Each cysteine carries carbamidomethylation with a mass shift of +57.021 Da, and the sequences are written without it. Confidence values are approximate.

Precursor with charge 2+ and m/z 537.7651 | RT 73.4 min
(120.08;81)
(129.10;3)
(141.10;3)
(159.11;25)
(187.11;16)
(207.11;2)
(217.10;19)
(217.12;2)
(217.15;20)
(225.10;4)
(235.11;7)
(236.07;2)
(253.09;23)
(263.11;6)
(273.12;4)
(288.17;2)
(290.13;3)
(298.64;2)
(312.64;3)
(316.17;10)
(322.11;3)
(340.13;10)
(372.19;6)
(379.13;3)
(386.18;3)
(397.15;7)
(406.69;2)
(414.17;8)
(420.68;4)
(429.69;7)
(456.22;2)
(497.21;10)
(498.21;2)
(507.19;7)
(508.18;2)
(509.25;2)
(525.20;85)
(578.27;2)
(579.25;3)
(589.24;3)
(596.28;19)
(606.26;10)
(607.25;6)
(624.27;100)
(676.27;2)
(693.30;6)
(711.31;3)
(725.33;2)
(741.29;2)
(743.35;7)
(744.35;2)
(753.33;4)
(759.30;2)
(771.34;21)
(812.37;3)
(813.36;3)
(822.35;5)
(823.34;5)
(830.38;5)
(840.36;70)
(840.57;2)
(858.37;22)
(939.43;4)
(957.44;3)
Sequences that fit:
  DHSGQVFSVV | 99%
Molecular formula: C47H71N13O16
Mass error: +1.4 ppm
Matched intensity: 86%
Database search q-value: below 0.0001
Measured neutral mass: 1073.516 Da
Identified fragments:
mz,ion
217.15,y2
253.09,b2
340.13,b3
397.15,b4
525.20,b5
263.11,b5^2
624.27,b6
312.64,b6^2
771.34,b7
386.18,b7^2
858.37,b8
429.69,b8^2
957.44,b9
322.11,b3-H2O
379.13,b4-H2O
507.19,b5-H2O
508.18,b5-NH3
606.26,b6-H2O
607.25,b6-NH3
753.33,b7-H2O
840.36,b8-H2O
420.68,b8-H2O^2
939.43,b9-H2O
225.10,a2
497.21,a5
596.28,a6
830.38,a8
159.11,internal SV-CO
187.11,internal SV
207.11,internal FS-CO
217.10,internal FS-H2O
235.11,internal FS
273.12,internal SGQ
372.19,internal SGQV
120.08,imm. F

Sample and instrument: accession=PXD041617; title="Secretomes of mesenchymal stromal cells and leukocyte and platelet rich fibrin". The sample originates from Homo sapiens. Experimental condition: material: L-PRF conditioned medium; extract: conditioned medium, 3 kDa ultrafiltration. The proteins had been digested by trypsin. The fragmentation method was HCD, and the measurements were made on LTQ Orbitrap Elite.